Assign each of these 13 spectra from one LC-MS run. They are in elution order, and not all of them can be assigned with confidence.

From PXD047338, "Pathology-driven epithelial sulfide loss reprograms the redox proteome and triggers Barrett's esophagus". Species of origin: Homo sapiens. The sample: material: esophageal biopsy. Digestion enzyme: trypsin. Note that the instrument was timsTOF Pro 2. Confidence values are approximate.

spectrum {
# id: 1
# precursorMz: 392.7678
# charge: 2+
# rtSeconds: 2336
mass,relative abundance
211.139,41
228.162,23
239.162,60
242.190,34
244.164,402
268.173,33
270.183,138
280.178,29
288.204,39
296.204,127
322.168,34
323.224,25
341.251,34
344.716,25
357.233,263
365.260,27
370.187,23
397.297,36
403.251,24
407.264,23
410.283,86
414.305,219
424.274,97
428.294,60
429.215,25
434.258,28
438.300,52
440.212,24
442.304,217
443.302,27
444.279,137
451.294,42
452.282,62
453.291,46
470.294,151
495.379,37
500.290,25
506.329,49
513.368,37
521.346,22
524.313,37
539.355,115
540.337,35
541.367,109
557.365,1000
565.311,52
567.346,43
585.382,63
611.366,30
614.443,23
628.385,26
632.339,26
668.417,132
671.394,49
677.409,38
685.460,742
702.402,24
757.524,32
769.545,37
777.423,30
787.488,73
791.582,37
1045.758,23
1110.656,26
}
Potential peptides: {"VKLSIPK": "high"}
Labelled peaks:
- 211.139: b2-NH3
- 244.164: y2
- 270.183: y5-H2O++
- 341.251: b3
- 410.283: b4-H2O
- 428.294: b4
- 444.279: y4
- 539.355: y5-H2O
- 540.337: y5-NH3
- 541.367: b5
- 557.365: y5
- 668.417: y6-NH3
- 685.460: y6

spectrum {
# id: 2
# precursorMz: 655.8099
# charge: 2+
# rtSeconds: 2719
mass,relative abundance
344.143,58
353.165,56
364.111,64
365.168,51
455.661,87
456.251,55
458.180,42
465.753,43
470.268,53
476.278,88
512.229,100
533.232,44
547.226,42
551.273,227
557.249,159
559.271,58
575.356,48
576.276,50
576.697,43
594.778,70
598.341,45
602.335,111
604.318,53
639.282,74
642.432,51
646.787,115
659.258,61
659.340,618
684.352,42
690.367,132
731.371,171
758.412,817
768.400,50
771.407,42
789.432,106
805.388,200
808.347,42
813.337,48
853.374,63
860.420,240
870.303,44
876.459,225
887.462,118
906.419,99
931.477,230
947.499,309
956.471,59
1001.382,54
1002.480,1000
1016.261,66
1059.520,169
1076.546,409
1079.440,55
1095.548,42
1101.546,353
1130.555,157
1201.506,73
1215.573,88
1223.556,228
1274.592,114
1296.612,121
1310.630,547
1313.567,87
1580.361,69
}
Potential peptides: {"SM[Oxidation]EASVDVSELK": "very high"}
Labelled peaks:
- 364.111: b3
- 476.278: y4
- 690.367: y6
- 789.432: y7
- 876.459: y8
- 947.499: y9
- 1059.520: y10-NH3
- 1076.546: y10

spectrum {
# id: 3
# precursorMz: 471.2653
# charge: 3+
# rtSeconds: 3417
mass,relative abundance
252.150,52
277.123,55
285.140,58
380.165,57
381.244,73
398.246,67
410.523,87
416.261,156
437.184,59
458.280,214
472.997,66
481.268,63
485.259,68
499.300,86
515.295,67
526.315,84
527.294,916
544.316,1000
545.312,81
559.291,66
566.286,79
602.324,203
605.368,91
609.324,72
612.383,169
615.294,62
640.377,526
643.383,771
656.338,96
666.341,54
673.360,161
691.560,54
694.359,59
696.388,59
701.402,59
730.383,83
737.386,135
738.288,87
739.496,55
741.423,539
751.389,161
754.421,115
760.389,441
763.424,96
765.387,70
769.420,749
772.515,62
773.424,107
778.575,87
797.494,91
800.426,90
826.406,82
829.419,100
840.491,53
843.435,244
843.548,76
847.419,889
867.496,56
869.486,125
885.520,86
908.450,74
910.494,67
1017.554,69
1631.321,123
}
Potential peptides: {"RQLELEVQQLR": "high"}
Labelled peaks:
- 398.246: b3
- 416.261: y3
- 485.259: int. LELE
- 499.300: a4
- 527.294: b4
- 544.316: y4
- 612.383: a5
- 640.377: b5
- 643.383: y5
- 741.423: a6
- 754.421: y6-H2O
- 769.420: b6
- 867.496: y7-H2O
- 885.520: y7

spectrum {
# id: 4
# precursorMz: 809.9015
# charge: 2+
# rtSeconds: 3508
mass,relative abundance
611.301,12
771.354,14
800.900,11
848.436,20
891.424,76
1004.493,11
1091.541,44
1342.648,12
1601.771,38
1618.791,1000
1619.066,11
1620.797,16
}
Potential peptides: {"ERIEQDYWQVPR": "low"}
Labelled peaks:
- 771.354: b6
- 800.900: precursor-H2O++
- 848.436: y6
- 1091.541: y8
- 1618.791: precursor

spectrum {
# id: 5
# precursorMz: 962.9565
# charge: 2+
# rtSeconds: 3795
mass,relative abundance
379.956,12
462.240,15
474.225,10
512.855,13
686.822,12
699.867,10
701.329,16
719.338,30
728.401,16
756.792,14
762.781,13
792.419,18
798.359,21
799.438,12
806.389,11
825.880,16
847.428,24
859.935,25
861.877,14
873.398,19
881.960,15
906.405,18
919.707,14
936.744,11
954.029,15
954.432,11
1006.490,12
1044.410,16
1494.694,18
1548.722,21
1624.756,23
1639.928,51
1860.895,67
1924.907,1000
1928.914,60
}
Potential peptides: {"LAQENM[Oxidation]DLFKEQWEK": "high"}
Labelled peaks:
- 462.240: y3
- 701.329: y5-H2O
- 719.338: y5
- 798.359: y12-NH3++
- 847.428: y6
- 861.877: y13-H2O++
- 906.405: y14++
- 954.432: precursor-NH3++
- 1924.907: precursor

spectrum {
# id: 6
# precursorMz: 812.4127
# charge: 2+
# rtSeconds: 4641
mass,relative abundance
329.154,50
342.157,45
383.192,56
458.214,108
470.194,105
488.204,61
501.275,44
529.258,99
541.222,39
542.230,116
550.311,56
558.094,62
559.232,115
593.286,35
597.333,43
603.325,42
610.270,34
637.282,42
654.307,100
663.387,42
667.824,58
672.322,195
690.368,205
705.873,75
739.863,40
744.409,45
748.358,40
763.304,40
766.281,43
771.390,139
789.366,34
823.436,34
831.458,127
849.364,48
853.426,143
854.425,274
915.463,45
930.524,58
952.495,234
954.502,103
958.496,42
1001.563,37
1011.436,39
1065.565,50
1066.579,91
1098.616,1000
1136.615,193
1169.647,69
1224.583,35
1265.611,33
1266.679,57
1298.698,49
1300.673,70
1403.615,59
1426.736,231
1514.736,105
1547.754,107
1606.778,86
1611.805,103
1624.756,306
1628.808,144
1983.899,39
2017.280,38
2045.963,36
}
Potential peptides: {"AGTEEAIVYSDIDLK": "high"}
Labelled peaks:
- 470.194: b5-H2O
- 488.204: b5
- 541.222: b6-H2O
- 559.232: b6
- 603.325: y5
- 654.307: b7-H2O
- 672.322: b7
- 690.368: y6
- 739.863: y13-NH3++
- 771.390: b8
- 853.426: y7
- 952.495: y8
- 1065.565: y9
- 1136.615: y10

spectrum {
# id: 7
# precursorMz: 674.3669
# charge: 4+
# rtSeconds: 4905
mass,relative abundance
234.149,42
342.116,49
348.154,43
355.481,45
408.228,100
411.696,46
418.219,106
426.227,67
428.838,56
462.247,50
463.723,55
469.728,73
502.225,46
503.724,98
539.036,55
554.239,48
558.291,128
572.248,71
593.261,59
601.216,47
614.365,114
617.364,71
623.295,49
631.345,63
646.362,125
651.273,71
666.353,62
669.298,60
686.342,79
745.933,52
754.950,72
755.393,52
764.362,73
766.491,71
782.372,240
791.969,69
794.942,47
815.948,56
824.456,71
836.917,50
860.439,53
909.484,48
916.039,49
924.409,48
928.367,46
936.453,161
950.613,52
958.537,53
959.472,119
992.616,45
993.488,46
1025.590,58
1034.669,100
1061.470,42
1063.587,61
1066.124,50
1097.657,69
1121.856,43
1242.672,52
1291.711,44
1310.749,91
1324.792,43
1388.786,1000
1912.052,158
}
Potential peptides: {"SHPYSPLPGLASVPGHM[Oxidation]ALPRPGVIK": "high"}
Labelled peaks:
- 348.154: int. PYS
- 554.239: b5-H2O
- 558.291: int. PYSPL
- 572.248: b5
- 614.365: y12-CH4SO++
- 623.295: int. PGHM[Oxidation]AL
- 646.362: y12++
- 669.298: b6
- 764.362: b7-H2O
- 766.491: y7
- 782.372: b7
- 936.453: b9
- 950.613: y9
- 1097.657: y10
- 1291.711: y12
- 1388.786: y13

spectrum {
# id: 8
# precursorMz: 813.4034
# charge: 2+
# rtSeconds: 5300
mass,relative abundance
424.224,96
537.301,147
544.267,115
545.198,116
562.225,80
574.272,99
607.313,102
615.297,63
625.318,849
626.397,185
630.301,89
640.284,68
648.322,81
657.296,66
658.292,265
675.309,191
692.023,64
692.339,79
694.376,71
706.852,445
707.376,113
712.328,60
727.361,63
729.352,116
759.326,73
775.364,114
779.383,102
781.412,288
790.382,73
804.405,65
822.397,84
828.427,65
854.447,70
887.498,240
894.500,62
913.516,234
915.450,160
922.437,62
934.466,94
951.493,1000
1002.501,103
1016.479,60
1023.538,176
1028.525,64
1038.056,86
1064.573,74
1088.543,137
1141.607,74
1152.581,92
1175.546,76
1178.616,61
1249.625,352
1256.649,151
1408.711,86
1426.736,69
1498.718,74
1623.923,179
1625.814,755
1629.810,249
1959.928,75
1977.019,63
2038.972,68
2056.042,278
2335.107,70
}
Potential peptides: {"MDVSELGESARYLR": "low"}
Labelled peaks:
- 562.225: b5
- 657.296: b6-H2O
- 675.309: b6
- 804.405: precursor-H2O++
- 894.500: y7
- 934.466: y8-NH3
- 951.493: y8
- 1064.573: y9
- 1175.546: b11
- 1625.814: precursor

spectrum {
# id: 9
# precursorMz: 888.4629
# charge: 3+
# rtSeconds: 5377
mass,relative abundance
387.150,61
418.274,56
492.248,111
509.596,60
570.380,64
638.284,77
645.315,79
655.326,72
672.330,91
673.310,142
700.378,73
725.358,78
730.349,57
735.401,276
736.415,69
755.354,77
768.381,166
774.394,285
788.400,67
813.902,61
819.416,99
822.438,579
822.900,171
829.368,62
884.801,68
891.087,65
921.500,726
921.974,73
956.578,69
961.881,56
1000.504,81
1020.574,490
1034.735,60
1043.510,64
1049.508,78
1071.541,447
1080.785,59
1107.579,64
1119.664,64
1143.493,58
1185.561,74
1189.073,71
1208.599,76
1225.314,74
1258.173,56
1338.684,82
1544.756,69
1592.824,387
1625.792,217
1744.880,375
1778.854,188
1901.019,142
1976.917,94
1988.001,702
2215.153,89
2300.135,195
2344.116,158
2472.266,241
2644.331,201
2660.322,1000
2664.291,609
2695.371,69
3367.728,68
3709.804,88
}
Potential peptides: {"TGPM[Oxidation]KEINLAPDSSSVVVSGLM[Oxidation]VATK": "high"}
Labelled peaks:
- 387.150: int. PDSS
- 418.274: y4
- 492.248: b9-NH3++
- 735.401: y7
- 788.400: y16-NH3++
- 813.902: b16-NH3++
- 822.438: y8
- 921.500: y9
- 956.578: y10-CH4SO
- 1000.504: b9
- 1020.574: y10
- 1071.541: b10
- 1119.664: y11
- 1208.599: b24++
- 1544.756: b15
- 1592.824: y16
- 1625.792: b16-H2O

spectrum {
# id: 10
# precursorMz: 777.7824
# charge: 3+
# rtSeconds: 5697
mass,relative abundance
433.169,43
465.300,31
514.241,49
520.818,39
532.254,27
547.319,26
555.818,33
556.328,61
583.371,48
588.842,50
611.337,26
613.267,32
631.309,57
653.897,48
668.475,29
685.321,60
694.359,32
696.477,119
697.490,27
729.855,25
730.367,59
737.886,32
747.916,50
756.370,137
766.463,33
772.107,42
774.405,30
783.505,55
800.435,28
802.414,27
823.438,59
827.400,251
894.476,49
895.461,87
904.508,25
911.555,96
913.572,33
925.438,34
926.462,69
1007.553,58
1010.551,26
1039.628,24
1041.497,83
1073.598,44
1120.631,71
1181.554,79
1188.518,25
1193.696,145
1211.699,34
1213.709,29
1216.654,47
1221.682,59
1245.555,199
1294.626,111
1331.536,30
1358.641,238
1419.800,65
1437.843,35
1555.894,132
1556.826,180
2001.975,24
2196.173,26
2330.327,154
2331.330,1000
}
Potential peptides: {"RLVTLISQQATLLASNEAFKK": "high"}
Labelled peaks:
- 547.319: b10-NH3++
- 611.337: y11++
- 653.897: b12-H2O++
- 696.477: b6
- 772.107: precursor-NH3+++
- 783.505: b7
- 823.438: y7
- 894.476: y8
- 911.555: b8
- 1007.553: y9
- 1039.628: b9
- 1120.631: y10
- 1193.696: b11-H2O
- 1211.699: b11
- 1221.682: y11
- 2331.330: precursor

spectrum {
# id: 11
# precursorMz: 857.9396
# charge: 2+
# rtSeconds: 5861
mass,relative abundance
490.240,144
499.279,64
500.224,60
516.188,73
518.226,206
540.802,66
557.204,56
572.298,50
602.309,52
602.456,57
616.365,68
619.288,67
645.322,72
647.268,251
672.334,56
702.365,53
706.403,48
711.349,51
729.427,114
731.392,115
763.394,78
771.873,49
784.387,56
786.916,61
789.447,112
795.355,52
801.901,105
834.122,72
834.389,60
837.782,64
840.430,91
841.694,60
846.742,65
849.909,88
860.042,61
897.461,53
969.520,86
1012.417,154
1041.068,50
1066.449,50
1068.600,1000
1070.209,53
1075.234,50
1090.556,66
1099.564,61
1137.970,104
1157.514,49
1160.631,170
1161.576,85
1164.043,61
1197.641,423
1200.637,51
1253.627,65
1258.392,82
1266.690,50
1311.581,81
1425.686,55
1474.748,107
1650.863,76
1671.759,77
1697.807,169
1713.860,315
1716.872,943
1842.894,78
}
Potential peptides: {"GAM[Oxidation]ELEPELLLQEAR": "low"}
Labelled peaks:
- 518.226: b5
- 647.268: b6
- 729.427: y6
- 1068.600: y9
- 1197.641: y10

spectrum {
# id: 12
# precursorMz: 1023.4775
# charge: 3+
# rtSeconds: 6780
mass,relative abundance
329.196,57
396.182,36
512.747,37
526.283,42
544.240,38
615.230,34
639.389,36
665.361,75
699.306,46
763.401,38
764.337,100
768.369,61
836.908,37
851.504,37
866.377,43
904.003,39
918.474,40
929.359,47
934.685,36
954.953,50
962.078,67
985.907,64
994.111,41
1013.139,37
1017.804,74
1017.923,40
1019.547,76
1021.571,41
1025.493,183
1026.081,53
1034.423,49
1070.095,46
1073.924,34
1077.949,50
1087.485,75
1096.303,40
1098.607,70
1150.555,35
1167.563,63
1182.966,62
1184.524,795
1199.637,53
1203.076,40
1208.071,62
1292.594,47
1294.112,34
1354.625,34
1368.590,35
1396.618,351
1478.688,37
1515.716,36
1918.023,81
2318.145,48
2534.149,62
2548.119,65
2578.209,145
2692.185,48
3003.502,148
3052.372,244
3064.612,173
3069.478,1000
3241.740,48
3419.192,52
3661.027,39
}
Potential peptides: {"NLQGLLQM[Oxidation]AITAGSEEPDPPPEPM[Oxidation]SEER": "high"}
Labelled peaks:
- 396.182: b4-NH3
- 544.240: y9++
- 639.389: b6
- 764.337: y6
- 985.907: y18++
- 1017.804: precursor-NH3+++
- 1087.485: y9
- 1098.607: b10
- 1184.524: y10
- 1199.637: b11
- 1396.618: y12

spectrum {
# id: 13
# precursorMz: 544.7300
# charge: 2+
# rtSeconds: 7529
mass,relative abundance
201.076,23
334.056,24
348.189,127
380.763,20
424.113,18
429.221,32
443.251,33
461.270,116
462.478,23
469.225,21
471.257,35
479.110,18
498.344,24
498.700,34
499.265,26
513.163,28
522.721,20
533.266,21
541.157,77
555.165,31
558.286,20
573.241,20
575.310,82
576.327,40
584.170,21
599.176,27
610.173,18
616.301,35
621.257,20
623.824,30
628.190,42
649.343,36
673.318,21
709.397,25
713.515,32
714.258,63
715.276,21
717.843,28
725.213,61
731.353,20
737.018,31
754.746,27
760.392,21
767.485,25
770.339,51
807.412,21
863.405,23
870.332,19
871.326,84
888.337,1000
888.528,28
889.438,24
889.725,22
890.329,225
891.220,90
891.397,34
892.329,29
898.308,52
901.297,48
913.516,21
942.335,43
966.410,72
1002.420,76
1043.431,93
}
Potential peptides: {"M[Oxidation]MMMSLNSK": "very low", "MMM[Oxidation]MSLNSK": "very low", "MMMM[Oxidation]SLNSK": "very low", "MM[Oxidation]MMSLNSK": "very low"}
The peaks do not settle the modification site.
Labelled peaks (first sequence):
- 348.189: y3
- 461.270: y4
- 541.157: b4
- 628.190: b5